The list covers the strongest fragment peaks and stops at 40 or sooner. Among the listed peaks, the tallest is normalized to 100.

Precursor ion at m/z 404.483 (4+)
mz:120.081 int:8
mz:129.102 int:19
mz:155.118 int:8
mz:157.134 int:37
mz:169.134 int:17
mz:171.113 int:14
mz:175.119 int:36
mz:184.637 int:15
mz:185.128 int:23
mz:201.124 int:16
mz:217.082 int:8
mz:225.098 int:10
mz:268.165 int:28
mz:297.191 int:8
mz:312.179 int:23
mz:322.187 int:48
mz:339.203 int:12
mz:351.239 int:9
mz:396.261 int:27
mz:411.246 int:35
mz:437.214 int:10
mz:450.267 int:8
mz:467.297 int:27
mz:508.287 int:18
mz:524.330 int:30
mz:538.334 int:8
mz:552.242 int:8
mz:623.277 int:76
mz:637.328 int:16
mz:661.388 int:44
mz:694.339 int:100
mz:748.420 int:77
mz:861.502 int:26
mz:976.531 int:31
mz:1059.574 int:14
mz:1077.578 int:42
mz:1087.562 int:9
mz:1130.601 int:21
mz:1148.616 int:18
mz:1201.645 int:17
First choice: KAPVAATDISHLVHR
Match confidence: 99%
Theoretical neutral mass: 1613.9002 Da
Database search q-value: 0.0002
From protein: Nuclear autoantigenic sperm protein (NEMVEDRAFT_v1g245662, A7SJG6)
Neutral mass: 1613.903 Da
Fragment matches: y1 +R 175.12; y2 +H 312.18; y3 +V 411.25; y4 +L 524.33; y5 +H 661.39; y6 +S 748.42; y7 +I 861.50; y8 +D 976.53; y9 +T 1077.58; y10 +A 1148.62; b3 +KAP 297.19; b4 +V 396.26; b5 +A 467.30; b6 +A 538.33; y9-H2O 1059.57; y10-H2O 1130.60; y11-H2O 1201.65; b5-NH3 450.27; VA internal 171.11; IS internal 201.12; TD internal 217.08; SH internal 225.10; APV internal 268.17; APVA internal 339.20

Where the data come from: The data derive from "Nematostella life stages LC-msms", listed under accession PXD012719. The material is from Nematostella vectensis. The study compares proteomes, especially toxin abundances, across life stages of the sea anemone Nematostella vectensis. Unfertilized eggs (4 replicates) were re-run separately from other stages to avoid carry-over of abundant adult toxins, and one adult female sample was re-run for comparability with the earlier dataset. Digestion enzyme: trypsin. Measured on Q Exactive. These are deconvoluted peaks, so an ion of higher charge, the precursor included, can appear at its 1+ m/z.